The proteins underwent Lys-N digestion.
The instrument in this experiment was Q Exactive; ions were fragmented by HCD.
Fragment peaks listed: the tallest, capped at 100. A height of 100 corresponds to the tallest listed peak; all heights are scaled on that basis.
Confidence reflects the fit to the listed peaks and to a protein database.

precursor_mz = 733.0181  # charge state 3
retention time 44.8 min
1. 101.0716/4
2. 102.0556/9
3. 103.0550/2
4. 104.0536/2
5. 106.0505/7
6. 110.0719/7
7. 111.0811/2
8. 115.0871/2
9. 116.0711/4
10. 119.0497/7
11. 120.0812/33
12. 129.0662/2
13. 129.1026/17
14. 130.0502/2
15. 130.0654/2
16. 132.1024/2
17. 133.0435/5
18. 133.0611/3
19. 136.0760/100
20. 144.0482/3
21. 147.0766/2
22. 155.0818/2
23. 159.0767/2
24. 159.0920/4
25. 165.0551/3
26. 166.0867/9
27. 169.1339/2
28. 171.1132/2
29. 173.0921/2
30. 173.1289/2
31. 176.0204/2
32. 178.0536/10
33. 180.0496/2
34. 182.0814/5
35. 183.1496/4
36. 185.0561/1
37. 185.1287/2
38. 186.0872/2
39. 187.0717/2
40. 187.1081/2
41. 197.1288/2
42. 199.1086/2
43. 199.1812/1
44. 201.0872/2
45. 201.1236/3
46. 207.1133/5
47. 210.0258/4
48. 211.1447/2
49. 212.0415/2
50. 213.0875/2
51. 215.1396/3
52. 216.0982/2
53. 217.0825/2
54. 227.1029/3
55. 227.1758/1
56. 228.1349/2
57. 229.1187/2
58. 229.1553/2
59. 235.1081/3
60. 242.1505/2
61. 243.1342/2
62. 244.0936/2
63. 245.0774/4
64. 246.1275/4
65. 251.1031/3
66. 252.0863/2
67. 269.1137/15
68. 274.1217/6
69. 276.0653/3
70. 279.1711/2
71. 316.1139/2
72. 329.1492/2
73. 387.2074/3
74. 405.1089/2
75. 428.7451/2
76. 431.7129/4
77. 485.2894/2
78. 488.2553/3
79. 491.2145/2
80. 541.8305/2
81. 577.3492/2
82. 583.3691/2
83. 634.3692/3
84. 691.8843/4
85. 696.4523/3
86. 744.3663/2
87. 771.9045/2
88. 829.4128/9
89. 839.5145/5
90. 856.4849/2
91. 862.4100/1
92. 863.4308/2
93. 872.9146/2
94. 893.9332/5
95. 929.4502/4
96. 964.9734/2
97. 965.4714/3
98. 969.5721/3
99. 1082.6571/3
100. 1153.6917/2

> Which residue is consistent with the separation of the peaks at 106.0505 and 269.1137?
Observed 163.0632, residue mass 163.0633, matched to tyrosine (Y).

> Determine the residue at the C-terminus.
Serine, written S.

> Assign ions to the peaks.
106.0505: y1
269.1137: y2
583.3691: b5
696.4523: b6
856.4849: b7
428.7451: b7^2+
969.5721: b8
485.2894: b8^2+
1082.6571: b9
541.8305: b9^2+
1153.6917: b10
577.3492: b10^2+
634.3692: b11^2+
691.8843: b12^2+
771.9045: b13^2+
829.4128: b14^2+
893.9332: b15^2+
929.4502: b16^2+
964.9734: b17^2+
251.1031: y2-H2O
316.1139: internal DEA
387.2074: internal LLC(+57.02)
405.1089: internal C(+57.02)DE
102.0556: imm E
133.0435: imm C(cam)
136.0760: imm Y
965.4714: b17^2+ isotope

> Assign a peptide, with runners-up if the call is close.
* KRNALLC(+57.02)ILANDC(+57.02)DEAAYS | 0.99

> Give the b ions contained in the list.
b5, b6, b7, b8, b9, b10, b11, b12, b13, b14, b15, b16 and b17.

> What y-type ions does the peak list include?
y1 and y2.